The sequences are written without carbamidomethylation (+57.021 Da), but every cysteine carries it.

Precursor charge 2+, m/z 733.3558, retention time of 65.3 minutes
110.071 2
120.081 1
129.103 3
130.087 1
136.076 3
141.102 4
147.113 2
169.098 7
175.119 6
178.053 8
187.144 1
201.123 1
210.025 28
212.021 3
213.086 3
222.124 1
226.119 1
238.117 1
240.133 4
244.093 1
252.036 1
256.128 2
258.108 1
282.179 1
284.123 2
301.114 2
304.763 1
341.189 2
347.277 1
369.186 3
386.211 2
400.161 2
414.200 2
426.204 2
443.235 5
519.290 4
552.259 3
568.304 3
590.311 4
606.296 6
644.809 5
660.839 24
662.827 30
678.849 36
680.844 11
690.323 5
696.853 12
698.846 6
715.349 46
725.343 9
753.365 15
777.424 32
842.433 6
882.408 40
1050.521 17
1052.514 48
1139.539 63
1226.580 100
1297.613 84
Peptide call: APASSGIEFYGPNR 99%
Modified residues: none
Mass error: -1.8 ppm
Explained intensity: 55%
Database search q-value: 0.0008
Organism: Chlamydomonas reinhardtii
Observed mass: 1464.697 Da
Cleavage: one end was not made by the enzyme
Labelled peaks: 175.119 y1 | 386.211 y3 | 443.235 y4 | 606.296 y5 | 753.365 y6 | 882.408 y7 | 1052.514 y9 | 1139.539 y10 | 1226.580 y11 | 1297.613 y12 | 169.098 b2 | 240.133 b3 | 414.200 b5 | 369.186 y3-17 | 426.204 y4-17 | 222.124 b3-18 | 141.102 a2 | 238.117 internal PAS-18 | 256.128 internal PAS | 120.081 imm(F) | 136.076 imm(Y)

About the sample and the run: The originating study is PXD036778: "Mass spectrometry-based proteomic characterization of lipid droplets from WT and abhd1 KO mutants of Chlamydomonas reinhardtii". Sample from Chlamydomonas reinhardtii. The proteins underwent trypsin digestion. Acquisition instrument: Q Exactive HF.